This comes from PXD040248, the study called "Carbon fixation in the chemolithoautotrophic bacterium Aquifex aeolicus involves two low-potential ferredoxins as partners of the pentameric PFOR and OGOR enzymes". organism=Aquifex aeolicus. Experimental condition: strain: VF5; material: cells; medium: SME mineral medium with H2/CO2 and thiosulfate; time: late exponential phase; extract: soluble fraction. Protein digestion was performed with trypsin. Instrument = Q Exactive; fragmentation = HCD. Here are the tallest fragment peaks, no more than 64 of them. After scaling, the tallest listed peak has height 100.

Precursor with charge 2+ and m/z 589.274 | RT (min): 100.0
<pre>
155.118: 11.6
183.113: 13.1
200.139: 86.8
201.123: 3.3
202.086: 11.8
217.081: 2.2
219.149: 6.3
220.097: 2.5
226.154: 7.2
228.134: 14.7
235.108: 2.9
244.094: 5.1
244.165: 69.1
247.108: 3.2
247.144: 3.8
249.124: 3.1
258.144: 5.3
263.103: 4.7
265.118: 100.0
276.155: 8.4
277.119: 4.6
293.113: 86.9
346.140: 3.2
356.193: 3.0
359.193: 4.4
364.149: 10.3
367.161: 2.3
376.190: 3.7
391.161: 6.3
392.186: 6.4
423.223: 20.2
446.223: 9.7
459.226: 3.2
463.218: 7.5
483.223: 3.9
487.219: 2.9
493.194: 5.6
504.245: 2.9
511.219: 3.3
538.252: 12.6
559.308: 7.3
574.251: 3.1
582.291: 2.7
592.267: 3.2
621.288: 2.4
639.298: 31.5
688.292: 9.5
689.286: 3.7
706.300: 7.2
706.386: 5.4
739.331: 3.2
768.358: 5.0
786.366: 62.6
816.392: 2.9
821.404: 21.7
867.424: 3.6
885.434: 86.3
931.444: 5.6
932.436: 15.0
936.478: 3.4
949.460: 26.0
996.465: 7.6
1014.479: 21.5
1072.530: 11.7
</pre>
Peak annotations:
  276.155 y2
  423.223 y3
  538.252 y4
  639.298 y5
  786.366 y6
  885.434 y7
  1014.479 y8
  293.113 b2
  392.186 b3
  258.144 y2-18
  621.288 y5-18
  768.358 y6-18
  867.424 y7-18
  996.465 y8-18
  265.118 a2
  217.081 internal TD
  219.149 internal VF-28
  235.108 internal DF-28
  247.144 internal VF
  249.124 internal FT
  263.103 internal DF
  277.119 internal FE
  346.140 internal FTD-18
  364.149 internal FTD
  463.218 internal VFTD
  493.194 internal TDFE
  511.219 internal FTDF
Hits:
* YEVFTDFEK - confident, 99%
Mods: none; Molecular formula: C56H76N10O18; Calculated monoisotopic mass: 1176.5339 Da; Bonds covered: 7 of 8; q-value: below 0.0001; Organism: Aquifex aeolicus; Observed mass: 1176.533 Da; Residues the ladder does not order: E8-K9
Likely co-fragmented peptide: NIQDFLSDPK/2 at m/z 588.80, with b2 228.134, y2 244.165, b3 356.193, y3 359.193, y4 446.223, y5 559.308, y7 821.404, y8 949.460